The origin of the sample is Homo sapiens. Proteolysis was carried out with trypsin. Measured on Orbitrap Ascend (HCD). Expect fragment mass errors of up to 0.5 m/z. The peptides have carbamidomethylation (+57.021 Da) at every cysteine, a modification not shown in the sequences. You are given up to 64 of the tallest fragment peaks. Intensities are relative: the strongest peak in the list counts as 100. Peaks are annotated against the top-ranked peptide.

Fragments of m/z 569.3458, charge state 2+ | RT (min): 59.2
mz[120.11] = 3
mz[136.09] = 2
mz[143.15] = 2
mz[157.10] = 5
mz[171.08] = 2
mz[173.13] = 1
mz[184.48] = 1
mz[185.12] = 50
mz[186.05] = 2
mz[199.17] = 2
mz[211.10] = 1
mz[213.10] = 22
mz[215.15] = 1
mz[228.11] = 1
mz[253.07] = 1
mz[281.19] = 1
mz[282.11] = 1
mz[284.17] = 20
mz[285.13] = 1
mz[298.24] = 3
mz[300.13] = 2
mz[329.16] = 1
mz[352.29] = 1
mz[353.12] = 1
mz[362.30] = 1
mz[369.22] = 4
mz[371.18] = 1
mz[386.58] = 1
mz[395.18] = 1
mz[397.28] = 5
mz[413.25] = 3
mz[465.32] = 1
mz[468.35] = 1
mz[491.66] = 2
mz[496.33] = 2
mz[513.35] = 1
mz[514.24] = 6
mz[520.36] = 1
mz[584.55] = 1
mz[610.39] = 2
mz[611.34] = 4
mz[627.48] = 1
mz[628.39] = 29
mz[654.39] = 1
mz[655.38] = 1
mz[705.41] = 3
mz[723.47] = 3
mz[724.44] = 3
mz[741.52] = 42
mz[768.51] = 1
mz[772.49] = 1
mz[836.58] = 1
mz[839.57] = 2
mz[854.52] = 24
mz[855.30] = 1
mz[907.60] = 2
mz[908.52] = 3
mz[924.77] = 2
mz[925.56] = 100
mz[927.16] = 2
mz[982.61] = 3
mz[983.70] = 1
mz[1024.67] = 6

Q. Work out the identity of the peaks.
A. y1 at 185.12; y3 at 413.25; y4 at 514.24; y5 at 628.39; y6 at 741.52; y7 at 854.52; y8 at 925.56; y9 at 1024.67; b2 at 213.10; b3 at 284.17; b4 at 397.28; y5-H2O at 610.39; y5-NH3 at 611.34; y6-H2O at 723.47; y6-NH3 at 724.44; y8-H2O at 907.60; y8-NH3 at 908.52; a4 at 369.22

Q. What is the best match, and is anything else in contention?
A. LVALLNTLDR[Label:13C(6)15N(4)]
Confidence in the match: confident, 99%

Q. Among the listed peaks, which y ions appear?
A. y1, y3, y4, y5, y6, y7, y8 and y9.